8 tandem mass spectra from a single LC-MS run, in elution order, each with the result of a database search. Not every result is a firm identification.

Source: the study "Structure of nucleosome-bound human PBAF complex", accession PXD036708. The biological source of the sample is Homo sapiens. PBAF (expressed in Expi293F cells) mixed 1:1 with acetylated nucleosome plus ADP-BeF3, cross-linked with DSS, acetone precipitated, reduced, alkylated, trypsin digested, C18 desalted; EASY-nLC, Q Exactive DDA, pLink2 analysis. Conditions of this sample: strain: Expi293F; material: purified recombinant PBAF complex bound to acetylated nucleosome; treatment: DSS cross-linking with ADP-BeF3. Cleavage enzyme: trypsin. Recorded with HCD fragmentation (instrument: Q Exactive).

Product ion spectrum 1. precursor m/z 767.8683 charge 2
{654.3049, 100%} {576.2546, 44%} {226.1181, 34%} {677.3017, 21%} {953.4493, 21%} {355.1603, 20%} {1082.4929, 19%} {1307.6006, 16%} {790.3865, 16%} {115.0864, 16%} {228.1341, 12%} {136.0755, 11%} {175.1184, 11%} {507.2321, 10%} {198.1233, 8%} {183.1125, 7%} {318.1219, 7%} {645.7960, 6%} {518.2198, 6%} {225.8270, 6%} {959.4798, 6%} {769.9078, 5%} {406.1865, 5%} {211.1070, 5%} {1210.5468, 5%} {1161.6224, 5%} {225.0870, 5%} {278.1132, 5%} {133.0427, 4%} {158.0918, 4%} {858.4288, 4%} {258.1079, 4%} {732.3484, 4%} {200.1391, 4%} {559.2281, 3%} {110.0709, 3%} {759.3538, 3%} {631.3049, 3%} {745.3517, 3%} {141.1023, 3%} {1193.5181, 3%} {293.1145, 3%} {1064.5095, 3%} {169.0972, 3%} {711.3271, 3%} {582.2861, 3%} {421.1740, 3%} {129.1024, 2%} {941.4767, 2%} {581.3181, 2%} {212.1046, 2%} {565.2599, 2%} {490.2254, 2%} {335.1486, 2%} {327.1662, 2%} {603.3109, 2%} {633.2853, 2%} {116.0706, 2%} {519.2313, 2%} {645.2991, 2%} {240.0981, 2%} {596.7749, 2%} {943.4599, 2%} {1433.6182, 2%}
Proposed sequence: LNPQEYLTS[Dehydrated]TAC[Carbamidomethyl]R
Confidence: good, 85%
Explained peaks:
- immonium C(cam), 133.0427
- immonium Y, 136.0755
- y1-NH3, 158.0918
- y1, 175.1184
- PQ-CO internal, 198.1233
- a2, 200.1391
- b2-NH3, 211.1070
- NP internal, 212.1046
- PQ internal, 226.1181
- b2, 228.1341
- QE-H2O internal, 240.0981
- QE internal, 258.1079
- EY internal, 293.1145
- y2-NH3, 318.1219
- y2, 335.1486
- PQE internal, 355.1603
- y3, 406.1865
- QEY internal, 421.1740
- y4, 507.2321
- PQEY internal, 518.2198
- y5-NH3, 559.2281
- b5-NH3, 565.2599
- y5, 576.2546
- b5, 582.2861
- y10-H2O 2+, 596.7749
- PQEYL internal, 631.3049
- y11-H2O 2+, 645.2991
- y11-NH3 2+, 645.7960
- y11 2+, 654.3049
- y6, 677.3017
- y12 2+, 711.3271
- b6, 745.3517
- precursor-NH3 2+, 759.3538
- y7, 790.3865
- b7, 858.4288
- b8-H2O, 941.4767
- y8, 953.4493
- b8, 959.4798
- y9, 1082.4929
- y10-NH3, 1193.5181
- y10, 1210.5468
- y11, 1307.6006

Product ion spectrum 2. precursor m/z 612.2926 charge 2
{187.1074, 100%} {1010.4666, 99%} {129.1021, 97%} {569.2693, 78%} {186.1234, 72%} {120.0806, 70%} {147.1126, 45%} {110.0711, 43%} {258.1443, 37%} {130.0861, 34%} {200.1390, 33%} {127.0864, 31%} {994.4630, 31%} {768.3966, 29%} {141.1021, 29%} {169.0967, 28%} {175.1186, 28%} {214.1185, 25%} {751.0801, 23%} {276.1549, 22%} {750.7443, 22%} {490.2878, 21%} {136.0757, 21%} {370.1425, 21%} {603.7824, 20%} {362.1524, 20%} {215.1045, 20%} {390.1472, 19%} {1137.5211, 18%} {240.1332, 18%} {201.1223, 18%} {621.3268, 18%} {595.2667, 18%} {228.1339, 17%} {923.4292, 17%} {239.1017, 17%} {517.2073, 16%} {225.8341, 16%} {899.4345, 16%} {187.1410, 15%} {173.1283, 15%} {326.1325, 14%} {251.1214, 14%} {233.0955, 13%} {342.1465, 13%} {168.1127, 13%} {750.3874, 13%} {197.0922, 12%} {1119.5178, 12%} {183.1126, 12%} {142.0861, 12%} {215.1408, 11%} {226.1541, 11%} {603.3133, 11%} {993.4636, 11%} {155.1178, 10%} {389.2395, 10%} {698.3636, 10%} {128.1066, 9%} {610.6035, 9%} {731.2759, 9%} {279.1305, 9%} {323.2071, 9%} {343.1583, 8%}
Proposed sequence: NVE[Dehydrated]MFMTIEK
Confidence: good, 85%
Explained peaks:
- immonium F, 120.0806
- y1-H2O, 129.1021
- y1-NH3, 130.0861
- y1, 147.1126
- a2, 186.1234
- b2-NH3, 197.0922
- b2, 214.1185
- y2-H2O, 258.1443
- y2, 276.1549
- VE[Dehydrated]M internal, 342.1465
- y3, 389.2395
- E[Dehydrated]MF internal, 390.1472
- y4, 490.2878
- y5-H2O, 603.3133
- precursor-NH3 2+, 603.7824
- y5, 621.3268
- y6-H2O, 750.3874
- y6, 768.3966
- y7, 899.4345
- y8, 1010.4666

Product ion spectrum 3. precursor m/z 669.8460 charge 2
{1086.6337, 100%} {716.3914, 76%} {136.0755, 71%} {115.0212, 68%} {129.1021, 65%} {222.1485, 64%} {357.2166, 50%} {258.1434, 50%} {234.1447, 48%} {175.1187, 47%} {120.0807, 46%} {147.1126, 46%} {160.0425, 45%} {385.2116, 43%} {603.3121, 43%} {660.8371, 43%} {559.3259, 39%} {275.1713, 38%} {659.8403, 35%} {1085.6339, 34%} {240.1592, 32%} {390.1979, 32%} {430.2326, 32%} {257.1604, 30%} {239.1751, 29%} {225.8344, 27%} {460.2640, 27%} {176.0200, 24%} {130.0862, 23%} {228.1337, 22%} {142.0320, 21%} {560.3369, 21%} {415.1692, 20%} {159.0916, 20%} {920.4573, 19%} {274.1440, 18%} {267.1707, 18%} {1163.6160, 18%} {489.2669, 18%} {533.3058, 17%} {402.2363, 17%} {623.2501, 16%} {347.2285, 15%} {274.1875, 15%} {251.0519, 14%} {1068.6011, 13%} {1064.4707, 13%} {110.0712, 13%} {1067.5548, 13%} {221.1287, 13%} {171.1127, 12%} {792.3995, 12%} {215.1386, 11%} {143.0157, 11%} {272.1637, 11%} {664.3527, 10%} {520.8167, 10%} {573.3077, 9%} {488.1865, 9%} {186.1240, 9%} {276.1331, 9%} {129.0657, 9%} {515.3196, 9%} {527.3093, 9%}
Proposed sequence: LGTFQQMWISK
Confidence: firm, 99%
Explained peaks:
- immonium F, 120.0807
- y1-H2O, 129.1021
- y1-NH3, 130.0862
- y1, 147.1126
- immonium W, 159.0916
- b2, 171.1127
- y2, 234.1447
- b3, 272.1637
- y3, 347.2285
- y4, 533.3058
- precursor-H2O 2+, 660.8371
- y5, 664.3527
- y6, 792.3995
- y7, 920.4573
- y8, 1067.5548

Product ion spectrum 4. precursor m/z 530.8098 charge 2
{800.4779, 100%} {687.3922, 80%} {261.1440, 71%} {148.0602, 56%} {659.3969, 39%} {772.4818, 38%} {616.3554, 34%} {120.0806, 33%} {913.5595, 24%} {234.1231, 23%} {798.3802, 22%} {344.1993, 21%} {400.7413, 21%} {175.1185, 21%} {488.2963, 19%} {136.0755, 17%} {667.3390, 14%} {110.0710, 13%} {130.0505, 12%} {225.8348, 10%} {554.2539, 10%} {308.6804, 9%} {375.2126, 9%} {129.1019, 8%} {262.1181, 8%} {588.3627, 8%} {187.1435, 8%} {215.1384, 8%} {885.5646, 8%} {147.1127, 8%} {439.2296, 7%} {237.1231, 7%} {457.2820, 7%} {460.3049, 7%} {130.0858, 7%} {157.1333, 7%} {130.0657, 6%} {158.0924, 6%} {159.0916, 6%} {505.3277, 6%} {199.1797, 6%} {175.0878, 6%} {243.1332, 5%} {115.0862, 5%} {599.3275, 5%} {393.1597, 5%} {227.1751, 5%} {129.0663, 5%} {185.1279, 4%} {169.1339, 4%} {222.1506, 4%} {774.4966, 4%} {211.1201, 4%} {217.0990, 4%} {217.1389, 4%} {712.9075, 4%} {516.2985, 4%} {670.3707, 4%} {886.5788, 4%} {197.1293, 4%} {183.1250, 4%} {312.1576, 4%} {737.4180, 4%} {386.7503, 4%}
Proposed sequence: RAFLQAILE
Confidence: firm, 99%
Explained peaks:
- immonium F, 120.0806
- y1-H2O, 130.0505
- y1, 148.0602
- AI-CO internal, 157.1333
- AI internal, 185.1279
- IL-CO internal, 199.1797
- b2-NH3, 211.1201
- IL internal, 227.1751
- y2-H2O, 243.1332
- y2, 261.1440
- b5 2+, 308.6804
- b6 2+, 344.1993
- b3, 375.2126
- b7 2+, 400.7413
- b8 2+, 457.2820
- a4, 460.3049
- b4, 488.2963
- a5, 588.3627
- b5-NH3, 599.3275
- b5, 616.3554
- a6, 659.3969
- b6-NH3, 670.3707
- b6, 687.3922
- a7, 772.4818
- b7, 800.4779
- a8, 885.5646
- b8, 913.5595

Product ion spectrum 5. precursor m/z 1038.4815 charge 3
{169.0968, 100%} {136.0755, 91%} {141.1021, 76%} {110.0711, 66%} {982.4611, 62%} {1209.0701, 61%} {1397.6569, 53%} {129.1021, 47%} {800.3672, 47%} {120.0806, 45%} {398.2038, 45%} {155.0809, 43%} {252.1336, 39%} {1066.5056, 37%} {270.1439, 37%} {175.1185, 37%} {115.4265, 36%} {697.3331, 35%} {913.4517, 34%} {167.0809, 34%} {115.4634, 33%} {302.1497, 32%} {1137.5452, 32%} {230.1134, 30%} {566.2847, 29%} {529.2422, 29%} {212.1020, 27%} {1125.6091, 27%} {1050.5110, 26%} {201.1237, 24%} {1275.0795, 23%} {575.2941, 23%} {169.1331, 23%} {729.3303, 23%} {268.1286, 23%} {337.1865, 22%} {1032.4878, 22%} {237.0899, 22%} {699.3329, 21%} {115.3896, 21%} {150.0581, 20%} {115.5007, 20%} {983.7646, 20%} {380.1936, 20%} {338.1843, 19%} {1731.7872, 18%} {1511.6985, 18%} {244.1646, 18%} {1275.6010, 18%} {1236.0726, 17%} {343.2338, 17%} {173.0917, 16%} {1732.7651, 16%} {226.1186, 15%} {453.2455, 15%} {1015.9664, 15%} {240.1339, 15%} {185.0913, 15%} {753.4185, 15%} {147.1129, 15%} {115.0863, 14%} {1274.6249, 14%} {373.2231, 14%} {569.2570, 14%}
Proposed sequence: PAPATQMPSTPGFVGYNPYSHLAYNNYR
Confidence: good, 90%
Explained peaks:
- immonium H, 110.0711
- immonium F, 120.0806
- immonium Y, 136.0755
- a2, 141.1021
- PG internal, 155.0809
- PS-H2O internal, 167.0809
- b2, 169.0968
- AT internal, 173.0917
- y1, 175.1185
- PS internal, 185.0913
- NP internal, 212.1020
- TQ internal, 230.1134
- APA internal, 240.1339
- PAT-H2O internal, 252.1336
- PAT internal, 270.1439
- PGF internal, 302.1497
- b4, 337.1865
- y2, 338.1843
- PATQ internal, 398.2038
- PATQM internal, 529.2422
- b7, 697.3331
- y11 2+, 699.3329
- y5, 729.3303
- y6, 800.3672
- y7, 913.4517
- b10, 982.4611
- precursor-H2O 3+, 1032.4878
- y8, 1050.5110
- y18 2+, 1066.5056
- y9, 1137.5452
- y21 2+, 1209.0701
- y11, 1397.6569
- y12, 1511.6985
- y14, 1731.7872

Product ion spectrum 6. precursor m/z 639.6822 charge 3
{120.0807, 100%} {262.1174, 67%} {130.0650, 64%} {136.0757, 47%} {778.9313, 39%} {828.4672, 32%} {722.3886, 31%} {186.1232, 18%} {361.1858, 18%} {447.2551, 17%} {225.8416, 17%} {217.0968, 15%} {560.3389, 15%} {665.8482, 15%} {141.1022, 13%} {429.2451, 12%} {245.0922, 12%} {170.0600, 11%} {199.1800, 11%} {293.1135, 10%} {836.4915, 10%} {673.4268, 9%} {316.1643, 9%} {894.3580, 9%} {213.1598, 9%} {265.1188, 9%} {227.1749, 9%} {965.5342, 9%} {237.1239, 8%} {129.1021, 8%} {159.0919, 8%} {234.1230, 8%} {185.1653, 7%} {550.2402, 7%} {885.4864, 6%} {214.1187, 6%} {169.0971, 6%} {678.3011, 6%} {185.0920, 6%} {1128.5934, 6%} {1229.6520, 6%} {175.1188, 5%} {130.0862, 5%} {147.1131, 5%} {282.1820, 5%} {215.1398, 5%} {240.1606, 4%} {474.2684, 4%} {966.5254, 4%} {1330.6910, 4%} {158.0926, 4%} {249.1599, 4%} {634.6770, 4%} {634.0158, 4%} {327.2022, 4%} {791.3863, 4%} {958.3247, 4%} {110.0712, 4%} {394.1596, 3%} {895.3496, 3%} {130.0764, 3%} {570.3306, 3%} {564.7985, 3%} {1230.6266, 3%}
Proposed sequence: FNVLLTTYEYIIK[Carbamidomethyl]DK
Confidence: fair, 65%
Close rivals: FNVLLTTYEYIIKD[Carbamidomethyl]K [speculative, 10%]
The fragments leave the site open.
Explained peaks under the best match:
- immonium F, 120.0807
- y1-H2O, 129.1021
- y1-NH3, 130.0862
- immonium Y, 136.0757
- y1, 147.1131
- VL-CO internal, 185.1653
- NV-CO internal, 186.1232
- LL-CO internal, 199.1800
- VL internal, 213.1598
- NV internal, 214.1187
- LT internal, 215.1398
- LL internal, 227.1749
- a2, 234.1230
- TY-CO internal, 237.1239
- b2-NH3, 245.0922
- b2, 262.1174
- TY internal, 265.1188
- YE internal, 293.1135
- NVL internal, 327.2022
- b3, 361.1858
- TYE internal, 394.1596
- y3-H2O, 429.2451
- y3, 447.2551
- b4, 474.2684
- y4, 560.3389
- y8 2+, 564.7985
- b5-NH3, 570.3306
- precursor-NH3 3+, 634.0158
- y10 2+, 665.8482
- y5, 673.4268
- y11 2+, 722.3886
- y12 2+, 778.9313
- b13 2+, 828.4672
- y6, 836.4915
- y14 2+, 885.4864
- y7, 965.5342
- y8, 1128.5934
- y9, 1229.6520
- y10, 1330.6910

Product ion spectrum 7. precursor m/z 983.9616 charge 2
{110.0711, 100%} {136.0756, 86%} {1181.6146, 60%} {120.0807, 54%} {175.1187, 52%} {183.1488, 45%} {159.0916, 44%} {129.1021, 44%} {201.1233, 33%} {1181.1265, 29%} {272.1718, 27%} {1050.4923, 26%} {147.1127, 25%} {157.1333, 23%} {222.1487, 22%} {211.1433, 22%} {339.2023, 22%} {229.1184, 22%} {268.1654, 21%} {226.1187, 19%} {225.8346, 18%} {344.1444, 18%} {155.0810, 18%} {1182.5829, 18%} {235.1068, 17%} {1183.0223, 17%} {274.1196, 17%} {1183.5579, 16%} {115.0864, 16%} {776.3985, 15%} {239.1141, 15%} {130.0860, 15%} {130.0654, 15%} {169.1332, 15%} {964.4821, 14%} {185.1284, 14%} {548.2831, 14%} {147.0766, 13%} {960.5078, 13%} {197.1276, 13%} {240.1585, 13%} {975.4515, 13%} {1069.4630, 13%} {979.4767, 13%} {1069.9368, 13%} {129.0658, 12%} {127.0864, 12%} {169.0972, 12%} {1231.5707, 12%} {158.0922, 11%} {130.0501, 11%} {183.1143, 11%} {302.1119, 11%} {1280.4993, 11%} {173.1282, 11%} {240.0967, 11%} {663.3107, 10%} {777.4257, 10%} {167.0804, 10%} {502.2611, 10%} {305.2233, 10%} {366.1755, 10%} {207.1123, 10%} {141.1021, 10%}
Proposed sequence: VEDWDSFQAILDHTYK
Confidence: good, 85%
Explained peaks:
- immonium H, 110.0711
- immonium F, 120.0807
- y1-H2O, 129.1021
- y1-NH3, 130.0860
- immonium Y, 136.0756
- y1, 147.1127
- immonium W, 159.0916
- a2, 201.1233
- b2, 229.1184
- b3, 344.1444
- LDH internal, 366.1755
- y4, 548.2831
- y5, 663.3107
- y6, 776.3985
- y8, 960.5078
- precursor-NH3 2+, 975.4515

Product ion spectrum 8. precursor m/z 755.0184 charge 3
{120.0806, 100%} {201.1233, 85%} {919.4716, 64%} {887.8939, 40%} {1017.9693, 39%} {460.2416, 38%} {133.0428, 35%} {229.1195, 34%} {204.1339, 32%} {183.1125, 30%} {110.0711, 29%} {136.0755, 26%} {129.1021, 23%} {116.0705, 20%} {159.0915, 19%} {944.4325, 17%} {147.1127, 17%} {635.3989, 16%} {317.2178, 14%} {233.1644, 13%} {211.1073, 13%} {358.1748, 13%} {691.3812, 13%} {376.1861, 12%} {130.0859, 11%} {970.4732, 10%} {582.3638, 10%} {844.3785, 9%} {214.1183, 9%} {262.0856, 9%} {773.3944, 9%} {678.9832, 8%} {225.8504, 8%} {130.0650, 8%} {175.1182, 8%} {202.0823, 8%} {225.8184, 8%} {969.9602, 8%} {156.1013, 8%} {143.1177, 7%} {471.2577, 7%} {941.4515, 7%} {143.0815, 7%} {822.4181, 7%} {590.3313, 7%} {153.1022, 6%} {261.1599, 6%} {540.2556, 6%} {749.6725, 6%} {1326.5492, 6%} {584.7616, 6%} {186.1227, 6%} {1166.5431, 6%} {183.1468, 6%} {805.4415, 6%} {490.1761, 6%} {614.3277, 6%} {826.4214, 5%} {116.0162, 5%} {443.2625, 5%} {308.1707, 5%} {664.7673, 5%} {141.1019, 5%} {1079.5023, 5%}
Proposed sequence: EVFLSNLEETC[Carbamidomethyl]PMTC[Carbamidomethyl]ILGK, carrying a sodium ion in place of a proton (+21.982 Da) at an undetermined site
Confidence: good, 90%
Explained peaks:
- immonium F, 120.0806
- y1-H2O, 129.1021
- y1-NH3, 130.0859
- immonium C(cam), 133.0428
- y1, 147.1127
- y2-H2O, 186.1227
- a2, 201.1233
- SN internal, 202.0823
- y2, 204.1339
- b2-H2O, 211.1073
- b2, 229.1195
- FL-CO internal, 233.1644
- FL internal, 261.1599
- TC[Carbamidomethyl] internal, 262.0856
- y3, 317.2178
- b3-H2O, 358.1748
- b3, 376.1861
- y8 2+, 460.2416
- b4-H2O, 471.2577
- TC[Carbamidomethyl]PM internal, 490.1761
- y9 2+, 540.2556
- y5, 590.3313
- y17 3+, 678.9832
- y6, 691.3812
- y7, 822.4181
- y14 2+, 844.3785
- y15 2+, 887.8939
- y8, 919.4716
- y16 2+, 944.4325
- y17 2+, 1017.9693
- y9, 1079.5023
- b10-H2O, 1166.5431